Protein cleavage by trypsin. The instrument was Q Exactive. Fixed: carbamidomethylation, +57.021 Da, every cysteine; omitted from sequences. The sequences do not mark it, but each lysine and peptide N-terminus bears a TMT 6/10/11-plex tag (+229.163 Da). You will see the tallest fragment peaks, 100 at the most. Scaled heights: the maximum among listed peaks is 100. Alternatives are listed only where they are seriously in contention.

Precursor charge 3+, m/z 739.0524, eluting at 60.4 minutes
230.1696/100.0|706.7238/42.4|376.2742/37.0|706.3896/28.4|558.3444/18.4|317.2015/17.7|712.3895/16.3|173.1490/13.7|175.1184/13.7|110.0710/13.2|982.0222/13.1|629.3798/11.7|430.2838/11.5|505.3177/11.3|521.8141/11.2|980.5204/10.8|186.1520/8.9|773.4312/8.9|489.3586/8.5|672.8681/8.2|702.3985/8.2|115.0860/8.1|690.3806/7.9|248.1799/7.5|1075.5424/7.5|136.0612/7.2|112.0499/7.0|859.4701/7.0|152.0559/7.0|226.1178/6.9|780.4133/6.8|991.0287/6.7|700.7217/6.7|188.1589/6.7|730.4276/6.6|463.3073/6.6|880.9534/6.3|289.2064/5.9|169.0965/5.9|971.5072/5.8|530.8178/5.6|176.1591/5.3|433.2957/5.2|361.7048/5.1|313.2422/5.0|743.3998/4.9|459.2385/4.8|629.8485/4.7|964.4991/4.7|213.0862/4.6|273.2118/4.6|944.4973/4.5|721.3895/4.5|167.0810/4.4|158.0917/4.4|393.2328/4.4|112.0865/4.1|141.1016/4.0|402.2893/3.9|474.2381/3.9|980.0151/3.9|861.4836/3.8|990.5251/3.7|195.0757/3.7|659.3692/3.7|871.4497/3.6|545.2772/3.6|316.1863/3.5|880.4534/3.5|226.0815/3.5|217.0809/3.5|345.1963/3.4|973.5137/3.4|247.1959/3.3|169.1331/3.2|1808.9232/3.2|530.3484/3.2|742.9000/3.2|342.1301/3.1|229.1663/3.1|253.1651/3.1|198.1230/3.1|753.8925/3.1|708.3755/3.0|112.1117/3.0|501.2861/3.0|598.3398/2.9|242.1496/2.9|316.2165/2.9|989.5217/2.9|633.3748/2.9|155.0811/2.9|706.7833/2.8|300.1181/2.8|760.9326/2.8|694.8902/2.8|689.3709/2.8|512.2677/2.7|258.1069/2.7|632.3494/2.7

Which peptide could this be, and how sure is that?
SLQATESELRAS(+79.97)QEK, confident, 99%

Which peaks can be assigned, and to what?
230.1696 is cleaved tag | 706.7238 is parent-H3PO4+++ isotope | 376.2742 is y1+ | 706.3896 is parent-H3PO4+++ | 558.3444 is b3+ | 317.2015 is b1+ | 629.3798 is b4+ | 430.2838 is b2+ | 505.3177 is y2+ | 521.8141 is y7-H3PO4++ | 773.4312 is y5-H3PO4+ | 672.8681 is b10++ | 702.3985 is y4-H3PO4+ | 1075.5424 is b8+ | 859.4701 is b6+ | 780.4133 is y12-H3PO4++ | 730.4276 is b5+ | 289.2064 is a1+ | 743.3998 is b12-H3PO4++ isotope | 629.8485 is y9-H3PO4++ | 112.0865 is immonium R-NH3 | 402.2893 is a2+ | 871.4497 is b14-H3PO4++ | 530.3484 is a3+ | 742.9000 is b12-H3PO4++ | 253.1651 is y2++ | 633.3748 is y3+

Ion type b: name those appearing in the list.
b1, b2, b3, b4, b5, b6, b8 and b10.

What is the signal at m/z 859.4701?
The ion b6+ gives the peak at m/z 859.4701; it corresponds to the first 6 residues (SLQATE), charge 1+.

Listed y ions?
y1, y2 and y3.

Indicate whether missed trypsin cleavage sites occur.
Total missed: 1 (after R10).